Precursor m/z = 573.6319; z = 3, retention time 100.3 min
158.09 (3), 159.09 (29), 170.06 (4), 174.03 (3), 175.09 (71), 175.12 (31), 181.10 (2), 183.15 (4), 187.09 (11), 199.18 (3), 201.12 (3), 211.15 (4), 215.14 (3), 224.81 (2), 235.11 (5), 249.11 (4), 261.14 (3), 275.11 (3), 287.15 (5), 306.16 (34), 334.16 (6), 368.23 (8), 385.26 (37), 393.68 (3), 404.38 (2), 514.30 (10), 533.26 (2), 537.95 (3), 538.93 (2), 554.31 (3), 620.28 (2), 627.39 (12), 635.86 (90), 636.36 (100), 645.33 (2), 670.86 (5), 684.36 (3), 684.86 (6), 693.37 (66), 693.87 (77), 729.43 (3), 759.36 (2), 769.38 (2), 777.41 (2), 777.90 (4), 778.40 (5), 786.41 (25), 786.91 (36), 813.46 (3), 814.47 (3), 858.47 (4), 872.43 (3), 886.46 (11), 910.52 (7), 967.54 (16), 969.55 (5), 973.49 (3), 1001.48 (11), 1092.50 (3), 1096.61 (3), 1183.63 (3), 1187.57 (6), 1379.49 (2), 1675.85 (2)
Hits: {"FWDFRGPWLEPLR": "99%"}
Modifications: none
Molecular formula: C85H115N21O18
Monoisotopic mass: 1717.8729 Da
Matched intensity: 75%
Cleavages seen: 10 of 12
Taxon: Chlamydomonas reinhardtii
Residues whose order the peaks leave open: F4-R5, P11-L12
Peak labels:
y10²⁺+i: 636.36
y10²⁺: 635.86
y11²⁺+i: 693.87
y11²⁺: 693.37
y3: 385.26
y12²⁺+i: 786.91
a2: 306.16
y1: 175.12
imm(W): 159.09
y12²⁺: 786.41
y8: 967.54
y5: 627.39
y4: 514.30
y3-NH3: 368.23
y7: 910.52
b2: 334.16
b9-H2O: 1187.57
y11-NH3²⁺: 684.86
y12-NH3²⁺+i: 778.40
internal PL: 211.15
internal PL-CO: 183.15
y12-NH3²⁺: 777.90
y1-NH3: 158.09
y6: 813.46
y11-H2O²⁺: 684.36
b8: 1092.50
y12-H2O²⁺: 777.41

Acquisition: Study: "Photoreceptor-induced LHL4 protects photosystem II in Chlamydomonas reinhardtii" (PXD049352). Biological source: Chlamydomonas reinhardtii. The study examines how the LHC-like protein LHL4, induced by UV-B and blue light photoreceptor signalling in Chlamydomonas reinhardtii, protects photosystem II under light stress. Crosslinking mass spectrometry was applied to LHL4-containing blue native gel bands from thylakoids to map its interaction with monomeric photosystem II core complexes. Digested with trypsin. Measurements were performed with Orbitrap Exploris 480 as the instrument.